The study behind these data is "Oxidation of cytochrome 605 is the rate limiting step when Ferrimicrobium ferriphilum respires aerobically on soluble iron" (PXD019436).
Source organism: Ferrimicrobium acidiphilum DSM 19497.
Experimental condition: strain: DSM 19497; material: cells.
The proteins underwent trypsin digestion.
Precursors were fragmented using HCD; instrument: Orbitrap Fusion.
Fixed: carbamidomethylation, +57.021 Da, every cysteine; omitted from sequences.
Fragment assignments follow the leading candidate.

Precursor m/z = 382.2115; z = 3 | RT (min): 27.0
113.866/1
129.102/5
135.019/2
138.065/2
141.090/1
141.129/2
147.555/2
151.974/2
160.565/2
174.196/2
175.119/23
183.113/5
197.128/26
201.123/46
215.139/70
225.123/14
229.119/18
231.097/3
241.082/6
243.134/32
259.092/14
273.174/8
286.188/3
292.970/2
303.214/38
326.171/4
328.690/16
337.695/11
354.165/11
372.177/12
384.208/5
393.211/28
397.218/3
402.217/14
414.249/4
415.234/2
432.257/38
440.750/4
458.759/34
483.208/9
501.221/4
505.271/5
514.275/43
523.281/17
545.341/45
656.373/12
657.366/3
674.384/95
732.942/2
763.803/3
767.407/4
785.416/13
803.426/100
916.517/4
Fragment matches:
mz,ion
129.102,y1-H2O
201.123,a2
229.119,b2
393.211,y7-H2O++
402.217,y7++
458.759,y8++
514.275,y9-H2O++
523.281,y9++
785.416,y7-H2O
803.426,y7
916.517,y8
Putative peptide: VEIQVSDNLK 0.85
PTMs: none | Formula: C49H85N13O18 | Precursor error: -0.8 ppm | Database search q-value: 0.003 | Organism: Ferrimicrobium acidiphilum | Neutral mass: 1143.613 Da